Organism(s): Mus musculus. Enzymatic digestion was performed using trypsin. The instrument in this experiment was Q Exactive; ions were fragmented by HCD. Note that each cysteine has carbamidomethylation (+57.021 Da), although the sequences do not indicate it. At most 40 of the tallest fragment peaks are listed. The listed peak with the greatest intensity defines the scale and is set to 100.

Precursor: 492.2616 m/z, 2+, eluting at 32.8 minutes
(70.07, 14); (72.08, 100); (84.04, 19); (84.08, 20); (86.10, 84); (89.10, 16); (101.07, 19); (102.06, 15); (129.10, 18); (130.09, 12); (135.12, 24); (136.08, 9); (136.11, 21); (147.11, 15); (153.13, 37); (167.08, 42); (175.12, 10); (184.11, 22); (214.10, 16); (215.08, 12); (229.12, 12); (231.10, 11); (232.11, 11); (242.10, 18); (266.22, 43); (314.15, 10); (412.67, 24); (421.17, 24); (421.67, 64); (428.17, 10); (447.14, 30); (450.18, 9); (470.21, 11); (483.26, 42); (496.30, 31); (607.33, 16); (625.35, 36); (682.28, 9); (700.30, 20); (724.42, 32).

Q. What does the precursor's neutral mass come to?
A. From (m/z − 1.00728) × 2 we get 982.509 Da.

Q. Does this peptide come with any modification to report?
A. Yes; a heavy SILAC label on K8.

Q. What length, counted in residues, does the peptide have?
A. Peptide length = 8 residues.

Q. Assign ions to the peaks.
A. 153.13 y1+; 266.22 y2+; 496.30 y4+; 625.35 y5+; 724.42 y6+; 135.12 y1-H2O+; 136.11 y1-NH3+; 607.33 y5-H2O+; 242.10 b2-H2O+; 470.21 b4-H2O+; 700.30 b6-H2O+; 101.07 a1+; 232.11 a2+; 483.26 precursor-H2O++; 229.12 int(VE); 231.10 int(ET); 72.08 Imm-V; 84.04 Imm-E-H2O; 86.10 Imm-L/I; 102.06 Imm-E

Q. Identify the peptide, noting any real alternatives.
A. QMVETELK[Label:13C(6)] (99%)

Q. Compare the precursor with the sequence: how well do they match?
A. A theoretical m/z of 492.2623 puts the error at -1.4 ppm.

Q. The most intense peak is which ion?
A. That's Imm-V at m/z 72.08, in other words the immonium ion of valine.